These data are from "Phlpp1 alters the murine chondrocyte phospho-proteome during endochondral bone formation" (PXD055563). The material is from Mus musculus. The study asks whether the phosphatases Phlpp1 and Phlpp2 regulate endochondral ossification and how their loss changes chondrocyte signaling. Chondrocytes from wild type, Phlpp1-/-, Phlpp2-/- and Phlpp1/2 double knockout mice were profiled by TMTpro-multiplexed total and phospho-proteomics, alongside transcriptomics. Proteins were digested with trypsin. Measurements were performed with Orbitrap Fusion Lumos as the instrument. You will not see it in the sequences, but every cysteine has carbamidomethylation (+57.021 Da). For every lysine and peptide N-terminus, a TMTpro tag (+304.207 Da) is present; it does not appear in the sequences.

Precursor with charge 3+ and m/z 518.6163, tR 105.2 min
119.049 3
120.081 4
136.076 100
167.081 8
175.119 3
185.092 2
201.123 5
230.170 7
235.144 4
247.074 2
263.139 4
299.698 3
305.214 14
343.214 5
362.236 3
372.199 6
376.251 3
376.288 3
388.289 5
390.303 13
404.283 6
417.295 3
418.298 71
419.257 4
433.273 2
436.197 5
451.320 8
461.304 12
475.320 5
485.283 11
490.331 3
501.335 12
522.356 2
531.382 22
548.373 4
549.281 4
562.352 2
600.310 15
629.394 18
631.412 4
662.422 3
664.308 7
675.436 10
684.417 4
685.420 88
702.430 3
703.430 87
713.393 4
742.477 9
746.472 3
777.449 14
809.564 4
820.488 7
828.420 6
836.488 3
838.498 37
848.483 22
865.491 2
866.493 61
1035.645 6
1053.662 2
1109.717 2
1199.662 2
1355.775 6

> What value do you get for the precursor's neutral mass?
1552.827 Da, i.e. (m/z − 1.00728) × 3.

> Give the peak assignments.
175.12 = y1 +R, 436.20 = y3 +NM[Oxidation], 549.28 = y4 +I, 664.31 = y5 +D, 418.30 = b1 +L, 531.38 = b2 +L, 662.42 = b3 +M, 777.45 = b4 +D, 372.20 = y3-CH4SO, 485.28 = y4-CH4SO, 600.31 = y5-CH4SO, 713.39 = y6-CH4SO, 828.42 = y7-CH4SO, 390.30 = a1, 305.21 = tag ion

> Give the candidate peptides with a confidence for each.
#1 LLMDLDINM[Oxidation]R (confident, 99%)

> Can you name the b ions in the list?
b1, b2, b3 and b4.

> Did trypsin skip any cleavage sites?
No.